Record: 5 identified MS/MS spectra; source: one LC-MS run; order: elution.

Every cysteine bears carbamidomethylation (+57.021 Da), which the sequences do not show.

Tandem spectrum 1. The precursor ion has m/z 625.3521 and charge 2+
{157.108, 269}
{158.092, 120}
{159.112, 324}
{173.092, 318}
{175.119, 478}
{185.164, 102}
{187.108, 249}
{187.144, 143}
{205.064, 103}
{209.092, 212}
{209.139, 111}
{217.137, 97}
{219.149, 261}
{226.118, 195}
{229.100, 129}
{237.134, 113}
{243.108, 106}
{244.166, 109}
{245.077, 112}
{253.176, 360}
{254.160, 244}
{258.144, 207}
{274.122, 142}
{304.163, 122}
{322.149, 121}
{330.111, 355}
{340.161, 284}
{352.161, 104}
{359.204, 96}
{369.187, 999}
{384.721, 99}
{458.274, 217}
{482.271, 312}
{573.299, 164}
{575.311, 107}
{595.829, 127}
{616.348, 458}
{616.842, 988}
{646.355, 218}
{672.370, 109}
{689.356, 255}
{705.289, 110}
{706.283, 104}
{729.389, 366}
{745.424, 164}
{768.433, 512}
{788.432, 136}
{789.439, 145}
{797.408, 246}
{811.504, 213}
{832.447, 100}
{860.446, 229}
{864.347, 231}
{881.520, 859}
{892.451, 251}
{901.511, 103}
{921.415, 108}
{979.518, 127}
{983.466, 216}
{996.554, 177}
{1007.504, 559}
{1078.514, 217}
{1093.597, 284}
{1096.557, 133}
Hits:
  RPDLPPIATGGR - good
Chemical formula: C54H92N18O16
Theoretical neutral mass: 1248.6939 Da
Share of listed intensity explained: 40%
Cleavages seen: 5 of 11
Protein's organism: Ruegeria pomeroyi
Precursor neutral mass: 1248.690 Da
Peak labels:
{157.108, 269} y1-H2O
{158.092, 120} y1-NH3
{159.112, 324} unknown
{173.092, 318} unknown
{175.119, 478} y1
{185.164, 102} unknown
{187.108, 249} unknown
{187.144, 143} unknown
{205.064, 103} unknown
{209.092, 212} unknown
{209.139, 111} unknown
{217.137, 97} unknown
{219.149, 261} unknown
{226.118, 195} unknown
{229.100, 129} unknown
{237.134, 113} b2-NH3
{243.108, 106} unknown
{244.166, 109} unknown
{245.077, 112} unknown
{253.176, 360} unknown
{254.160, 244} b2
{258.144, 207} unknown
{274.122, 142} unknown
{304.163, 122} unknown
{322.149, 121} unknown
{330.111, 355} unknown
{340.161, 284} unknown
{352.161, 104} b3-NH3
{359.204, 96} unknown
{369.187, 999} b3
{384.721, 99} y8 2+
{458.274, 217} unknown
{482.271, 312} b4
{573.299, 164} unknown
{575.311, 107} unknown
{595.829, 127} unknown
{616.348, 458} p-H2O 2+
{616.842, 988} p-NH3 2+
{646.355, 218} unknown
{672.370, 109} unknown
{689.356, 255} unknown
{705.289, 110} unknown
{706.283, 104} unknown
{729.389, 366} unknown
{745.424, 164} unknown
{768.433, 512} y8
{788.432, 136} unknown
{789.439, 145} unknown
{797.408, 246} unknown
{811.504, 213} unknown
{832.447, 100} unknown
{860.446, 229} unknown
{864.347, 231} unknown
{881.520, 859} y9
{892.451, 251} unknown
{901.511, 103} unknown
{921.415, 108} unknown
{979.518, 127} y10-NH3
{983.466, 216} unknown
{996.554, 177} y10
{1007.504, 559} unknown
{1078.514, 217} unknown
{1093.597, 284} y11
{1096.557, 133} unknown

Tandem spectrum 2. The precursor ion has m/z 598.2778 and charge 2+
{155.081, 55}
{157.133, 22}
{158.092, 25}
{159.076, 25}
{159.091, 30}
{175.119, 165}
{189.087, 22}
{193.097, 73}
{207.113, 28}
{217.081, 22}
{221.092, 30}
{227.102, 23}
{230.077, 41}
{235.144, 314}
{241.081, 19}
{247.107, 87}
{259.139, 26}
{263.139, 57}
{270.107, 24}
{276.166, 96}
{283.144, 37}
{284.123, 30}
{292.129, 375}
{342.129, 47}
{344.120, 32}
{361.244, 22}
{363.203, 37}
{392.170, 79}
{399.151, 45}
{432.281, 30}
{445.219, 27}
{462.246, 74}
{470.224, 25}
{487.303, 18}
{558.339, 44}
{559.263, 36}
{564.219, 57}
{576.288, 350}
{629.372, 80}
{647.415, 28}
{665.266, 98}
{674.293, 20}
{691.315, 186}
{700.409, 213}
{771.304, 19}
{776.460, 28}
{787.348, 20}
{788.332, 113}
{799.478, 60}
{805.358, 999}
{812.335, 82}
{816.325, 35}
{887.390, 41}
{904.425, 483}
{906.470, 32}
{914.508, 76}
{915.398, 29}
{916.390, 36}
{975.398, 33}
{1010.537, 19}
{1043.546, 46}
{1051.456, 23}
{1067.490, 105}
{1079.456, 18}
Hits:
  GAYVNDNWTR - firm
Chemical formula: C52H74N16O17
Theoretical neutral mass: 1194.5418 Da
Share of listed intensity explained: 65%
Cleavages seen: 8 of 9
Protein's organism: Ruegeria pomeroyi
Precursor neutral mass: 1194.541 Da
Peak labels:
{155.081, 55} unknown
{157.133, 22} unknown
{158.092, 25} y1-NH3
{159.076, 25} unknown
{159.091, 30} imm(W)
{175.119, 165} y1
{189.087, 22} unknown
{193.097, 73} unknown
{207.113, 28} unknown
{217.081, 22} unknown
{221.092, 30} unknown
{227.102, 23} unknown
{230.077, 41} int ND
{235.144, 314} int YV-CO
{241.081, 19} unknown
{247.107, 87} unknown
{259.139, 26} y2-NH3
{263.139, 57} int YV
{270.107, 24} unknown
{276.166, 96} y2
{283.144, 37} unknown
{284.123, 30} unknown
{292.129, 375} b3
{342.129, 47} unknown
{344.120, 32} int NDN
{361.244, 22} unknown
{363.203, 37} unknown
{392.170, 79} unknown
{399.151, 45} unknown
{432.281, 30} unknown
{445.219, 27} y3-NH3
{462.246, 74} y3
{470.224, 25} unknown
{487.303, 18} unknown
{558.339, 44} unknown
{559.263, 36} y4-NH3
{564.219, 57} unknown
{576.288, 350} y4
{629.372, 80} unknown
{647.415, 28} unknown
{665.266, 98} unknown
{674.293, 20} y5-NH3
{691.315, 186} y5
{700.409, 213} unknown
{771.304, 19} unknown
{776.460, 28} unknown
{787.348, 20} y6-H2O
{788.332, 113} y6-NH3
{799.478, 60} unknown
{805.358, 999} y6
{812.335, 82} unknown
{816.325, 35} unknown
{887.390, 41} unknown
{904.425, 483} y7
{906.470, 32} unknown
{914.508, 76} unknown
{915.398, 29} unknown
{916.390, 36} unknown
{975.398, 33} unknown
{1010.537, 19} unknown
{1043.546, 46} unknown
{1051.456, 23} unknown
{1067.490, 105} y8
{1079.456, 18} unknown
Likely co-fragmented peptide: GYYFTGDGCR, charge 2, m/z 598.24; its peaks: 221.092 is b2, 392.170 is y3, 564.219 is y5, 665.266 is y6, 812.335 is y7, 975.398 is y8

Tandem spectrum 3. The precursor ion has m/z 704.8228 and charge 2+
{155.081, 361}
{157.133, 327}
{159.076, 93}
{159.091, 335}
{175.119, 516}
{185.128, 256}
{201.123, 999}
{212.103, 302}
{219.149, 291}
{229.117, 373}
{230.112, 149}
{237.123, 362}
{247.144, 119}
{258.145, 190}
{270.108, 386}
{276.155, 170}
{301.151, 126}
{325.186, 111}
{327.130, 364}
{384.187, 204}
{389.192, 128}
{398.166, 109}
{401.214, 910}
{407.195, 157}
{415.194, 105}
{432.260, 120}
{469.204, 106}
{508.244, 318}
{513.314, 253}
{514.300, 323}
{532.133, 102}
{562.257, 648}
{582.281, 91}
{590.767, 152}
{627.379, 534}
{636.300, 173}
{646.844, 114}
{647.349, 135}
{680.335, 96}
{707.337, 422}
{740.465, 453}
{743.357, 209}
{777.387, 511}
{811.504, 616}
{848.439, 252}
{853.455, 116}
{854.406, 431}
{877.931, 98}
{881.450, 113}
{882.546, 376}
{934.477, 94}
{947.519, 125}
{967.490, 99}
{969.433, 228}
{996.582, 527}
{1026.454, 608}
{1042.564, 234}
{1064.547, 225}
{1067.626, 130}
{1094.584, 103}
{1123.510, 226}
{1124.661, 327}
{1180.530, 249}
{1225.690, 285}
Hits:
  DLGPGDFAQTMEK - firm
Chemical formula: C60H93N15O22S
Theoretical neutral mass: 1407.6340 Da
Share of listed intensity explained: 38%
Cleavages seen: 10 of 12
Protein's organism: Ruegeria pomeroyi
Precursor neutral mass: 1407.631 Da
Peak labels:
{155.081, 361} unknown
{157.133, 327} unknown
{159.076, 93} unknown
{159.091, 335} unknown
{175.119, 516} unknown
{185.128, 256} unknown
{201.123, 999} a2
{212.103, 302} int GPG
{219.149, 291} unknown
{229.117, 373} b2
{230.112, 149} unknown
{237.123, 362} unknown
{247.144, 119} unknown
{258.145, 190} a3
{270.108, 386} int PGD
{276.155, 170} y2
{301.151, 126} int AQT
{325.186, 111} int LGPG
{327.130, 364} int GPGD
{384.187, 204} unknown
{389.192, 128} unknown
{398.166, 109} unknown
{401.214, 910} unknown
{407.195, 157} y3
{415.194, 105} unknown
{432.260, 120} unknown
{469.204, 106} unknown
{508.244, 318} y4
{513.314, 253} unknown
{514.300, 323} unknown
{532.133, 102} unknown
{562.257, 648} y10 2+
{582.281, 91} unknown
{590.767, 152} y11 2+
{627.379, 534} unknown
{636.300, 173} y5
{646.844, 114} unknown
{647.349, 135} unknown
{680.335, 96} unknown
{707.337, 422} y6
{740.465, 453} unknown
{743.357, 209} unknown
{777.387, 511} unknown
{811.504, 616} unknown
{848.439, 252} unknown
{853.455, 116} unknown
{854.406, 431} y7
{877.931, 98} unknown
{881.450, 113} unknown
{882.546, 376} unknown
{934.477, 94} unknown
{947.519, 125} unknown
{967.490, 99} unknown
{969.433, 228} y8
{996.582, 527} unknown
{1026.454, 608} y9
{1042.564, 234} unknown
{1064.547, 225} unknown
{1067.626, 130} unknown
{1094.584, 103} unknown
{1123.510, 226} y10
{1124.661, 327} unknown
{1180.530, 249} y11
{1225.690, 285} unknown
Likely co-fragmented peptide: ALTGANAAILIPER, charge 2, m/z 705.41; its peaks: 175.119 is y1, 185.128 is b2, 401.214 is y3, 514.300 is y4, 627.379 is y5, 740.465 is y6, 811.504 is y7, 996.582 is y9, 1225.690 is y12

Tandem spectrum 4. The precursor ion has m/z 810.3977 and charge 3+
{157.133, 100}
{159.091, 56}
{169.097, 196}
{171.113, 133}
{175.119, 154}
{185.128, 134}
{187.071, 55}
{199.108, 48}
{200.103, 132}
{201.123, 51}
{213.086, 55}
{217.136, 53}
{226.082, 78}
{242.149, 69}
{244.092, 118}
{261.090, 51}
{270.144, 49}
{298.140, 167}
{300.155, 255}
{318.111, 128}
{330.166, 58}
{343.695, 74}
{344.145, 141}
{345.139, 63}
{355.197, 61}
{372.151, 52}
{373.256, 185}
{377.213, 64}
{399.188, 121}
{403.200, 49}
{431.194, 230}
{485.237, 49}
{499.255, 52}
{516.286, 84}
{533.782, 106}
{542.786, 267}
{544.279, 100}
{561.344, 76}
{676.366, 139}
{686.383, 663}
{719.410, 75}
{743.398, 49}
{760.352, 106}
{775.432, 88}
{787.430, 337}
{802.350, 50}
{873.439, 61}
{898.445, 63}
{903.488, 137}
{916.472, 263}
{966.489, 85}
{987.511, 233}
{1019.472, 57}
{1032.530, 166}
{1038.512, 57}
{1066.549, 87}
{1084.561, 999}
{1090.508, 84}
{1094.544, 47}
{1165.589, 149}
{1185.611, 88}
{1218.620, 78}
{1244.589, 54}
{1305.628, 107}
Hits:
  LGEMISEIQNETPAETPTDVVR - firm
Chemical formula: C102H169N27O39S
Theoretical neutral mass: 2428.1792 Da
Share of listed intensity explained: 71%
Cleavages seen: 14 of 21
Protein's organism: Ruegeria pomeroyi
Precursor neutral mass: 2428.171 Da
Peak labels:
{157.133, 100} unknown
{159.091, 56} unknown
{169.097, 196} int PA
{171.113, 133} b2
{175.119, 154} y1
{185.128, 134} unknown
{187.071, 55} int GE
{199.108, 48} int TP
{200.103, 132} unknown
{201.123, 51} int IS
{213.086, 55} unknown
{217.136, 53} unknown
{226.082, 78} int NE-H2O
{242.149, 69} int IQ
{244.092, 118} int NE
{261.090, 51} int EM
{270.144, 49} int TPA
{298.140, 167} int PAE
{300.155, 255} b3
{318.111, 128} int GEM
{330.166, 58} int ISE
{343.695, 74} y6 2+
{344.145, 141} unknown
{345.139, 63} int NET
{355.197, 61} unknown
{372.151, 52} int QNE
{373.256, 185} y3
{377.213, 64} unknown
{399.188, 121} int ETPA
{403.200, 49} a4
{431.194, 230} b4
{485.237, 49} int EIQN
{499.255, 52} unknown
{516.286, 84} a5
{533.782, 106} y10-H2O 2+
{542.786, 267} y10 2+
{544.279, 100} b5
{561.344, 76} unknown
{676.366, 139} unknown
{686.383, 663} y6
{719.410, 75} unknown
{743.398, 49} unknown
{760.352, 106} b7
{775.432, 88} unknown
{787.430, 337} y7
{802.350, 50} unknown
{873.439, 61} b8
{898.445, 63} unknown
{903.488, 137} unknown
{916.472, 263} y8
{966.489, 85} unknown
{987.511, 233} y9
{1019.472, 57} unknown
{1032.530, 166} unknown
{1038.512, 57} unknown
{1066.549, 87} y10-H2O
{1084.561, 999} y10
{1090.508, 84} unknown
{1094.544, 47} unknown
{1165.589, 149} unknown
{1185.611, 88} y11
{1218.620, 78} unknown
{1244.589, 54} b11
{1305.628, 107} unknown

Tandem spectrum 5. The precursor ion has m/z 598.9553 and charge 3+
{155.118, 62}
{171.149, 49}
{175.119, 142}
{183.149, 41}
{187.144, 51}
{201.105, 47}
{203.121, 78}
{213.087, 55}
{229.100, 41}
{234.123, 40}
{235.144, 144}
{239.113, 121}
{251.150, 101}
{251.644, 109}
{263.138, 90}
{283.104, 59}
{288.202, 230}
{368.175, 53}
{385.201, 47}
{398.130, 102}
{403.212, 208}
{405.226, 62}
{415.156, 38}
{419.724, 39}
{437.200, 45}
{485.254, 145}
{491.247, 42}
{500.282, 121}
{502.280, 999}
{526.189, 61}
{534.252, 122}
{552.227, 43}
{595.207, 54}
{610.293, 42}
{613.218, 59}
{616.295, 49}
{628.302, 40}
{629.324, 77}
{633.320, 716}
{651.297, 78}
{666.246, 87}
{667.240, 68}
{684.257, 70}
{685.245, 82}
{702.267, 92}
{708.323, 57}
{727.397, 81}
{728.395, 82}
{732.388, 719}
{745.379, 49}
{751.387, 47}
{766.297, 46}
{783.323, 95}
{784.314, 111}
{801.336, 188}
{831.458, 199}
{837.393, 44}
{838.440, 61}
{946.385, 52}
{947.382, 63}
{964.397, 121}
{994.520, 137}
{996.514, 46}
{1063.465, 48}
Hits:
  EGNDQSAVYVVMPMRV - good
Chemical formula: C76H123N21O25S2
Theoretical neutral mass: 1793.8440 Da
Share of listed intensity explained: 64%
Cleavages seen: 7 of 15
Protein's organism: Ruegeria pomeroyi
Precursor neutral mass: 1793.844 Da
Peak labels:
{155.118, 62} unknown
{171.149, 49} unknown
{175.119, 142} unknown
{183.149, 41} unknown
{187.144, 51} unknown
{201.105, 47} int MP-CO
{203.121, 78} unknown
{213.087, 55} unknown
{229.100, 41} int MP
{234.123, 40} unknown
{235.144, 144} int VY-CO
{239.113, 121} unknown
{251.150, 101} unknown
{251.644, 109} y4 2+
{263.138, 90} int VY
{283.104, 59} b3-H2O
{288.202, 230} unknown
{368.175, 53} unknown
{385.201, 47} int PMR
{398.130, 102} b4-H2O
{403.212, 208} unknown
{405.226, 62} y3
{415.156, 38} int GNDQ
{419.724, 39} unknown
{437.200, 45} unknown
{485.254, 145} y4-NH3
{491.247, 42} unknown
{500.282, 121} unknown
{502.280, 999} y4
{526.189, 61} b5-H2O
{534.252, 122} unknown
{552.227, 43} unknown
{595.207, 54} unknown
{610.293, 42} unknown
{613.218, 59} b6-H2O
{616.295, 49} y5-NH3
{628.302, 40} unknown
{629.324, 77} unknown
{633.320, 716} y5
{651.297, 78} unknown
{666.246, 87} unknown
{667.240, 68} unknown
{684.257, 70} b7-H2O
{685.245, 82} b7-NH3
{702.267, 92} b7
{708.323, 57} unknown
{727.397, 81} unknown
{728.395, 82} unknown
{732.388, 719} y6
{745.379, 49} unknown
{751.387, 47} unknown
{766.297, 46} unknown
{783.323, 95} b8-H2O
{784.314, 111} b8-NH3
{801.336, 188} b8
{831.458, 199} y7
{837.393, 44} unknown
{838.440, 61} unknown
{946.385, 52} b9-H2O
{947.382, 63} unknown
{964.397, 121} b9
{994.520, 137} y8
{996.514, 46} unknown
{1063.465, 48} b10
Likely co-fragmented peptide: THQTAAPLAAHLGLAPLVEPDLR, charge 4, m/z 598.58; its peaks: 175.119 is y1, 239.113 is b2, 288.202 is y2, 500.282 is y4, 610.293 is b6, 629.324 is y5, 728.395 is y6

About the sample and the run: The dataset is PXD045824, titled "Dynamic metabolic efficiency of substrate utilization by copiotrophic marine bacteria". The study covers Alteromonas macleodii and Ruegeria pomeroyi DSS-3. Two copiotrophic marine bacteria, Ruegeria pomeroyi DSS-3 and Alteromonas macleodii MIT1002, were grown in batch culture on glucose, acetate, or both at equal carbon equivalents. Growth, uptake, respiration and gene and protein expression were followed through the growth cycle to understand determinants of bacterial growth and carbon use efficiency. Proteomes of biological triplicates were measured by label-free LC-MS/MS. Recorded for this sample: strain: DSS-3; material: cells; medium: acetate. The digesting enzyme was trypsin. Which instrument? Orbitrap Fusion.